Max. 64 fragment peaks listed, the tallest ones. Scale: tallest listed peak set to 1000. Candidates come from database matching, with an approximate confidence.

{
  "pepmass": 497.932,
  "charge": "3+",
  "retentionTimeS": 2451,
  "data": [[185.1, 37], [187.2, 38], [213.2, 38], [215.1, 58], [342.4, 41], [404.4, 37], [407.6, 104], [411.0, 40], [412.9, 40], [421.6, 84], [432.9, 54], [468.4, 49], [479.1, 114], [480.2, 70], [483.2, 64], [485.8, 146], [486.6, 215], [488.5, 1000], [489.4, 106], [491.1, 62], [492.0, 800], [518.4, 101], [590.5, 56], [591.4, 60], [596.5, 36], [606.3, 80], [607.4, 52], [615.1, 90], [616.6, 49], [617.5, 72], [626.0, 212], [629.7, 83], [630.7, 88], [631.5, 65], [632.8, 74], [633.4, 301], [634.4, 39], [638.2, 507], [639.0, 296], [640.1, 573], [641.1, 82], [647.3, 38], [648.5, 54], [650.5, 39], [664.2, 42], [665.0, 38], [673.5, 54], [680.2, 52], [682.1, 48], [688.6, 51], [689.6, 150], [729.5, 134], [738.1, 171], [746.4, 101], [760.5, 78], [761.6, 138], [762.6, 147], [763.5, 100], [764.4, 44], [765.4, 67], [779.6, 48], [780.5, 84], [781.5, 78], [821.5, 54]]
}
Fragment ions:
ion	m/z
y4	404.4
y5	518.4
y6	633.4
y11(2+)	626.0
b4-NH3	468.4
b11-H2O(2+)	615.1
y7-NH3 or b6-NH3	729.5
y7 or b6	746.4
precursor-H2O(3+)	492.0
y6+i	634.4
Proposed peptide: QIDKFNIDNSAVK, probability 0.98
Elemental formula: C65H106N18O22 | Calculated mass: 1490.7729 Da | Share of listed intensity explained: 24% | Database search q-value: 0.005 | From protein: Cyclopropane-fatty-acyl-phospholipid synthase (cfa, Q18CS1) | Location: 85-97 | Observed mass: 1490.774 Da | Residues whose order the peaks leave open: Q1-I2, D3-I7, S10-K13

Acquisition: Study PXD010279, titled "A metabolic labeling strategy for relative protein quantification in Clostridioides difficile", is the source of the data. This sample is of Clostridioides difficile 630 origin. Sample details: strain: 630Δerm; material: cells; extract: cytosolic protein fraction; medium: brain heart infusion (BHI) complex medium; time: late exponential phase; internal standard: 15N-labelled cells grown on 15N-CDCM. The protease here was trypsin. MS instrument: LTQ Orbitrap Velos | fragmentation: CID. Expect fragment mass errors of up to 0.5 m/z.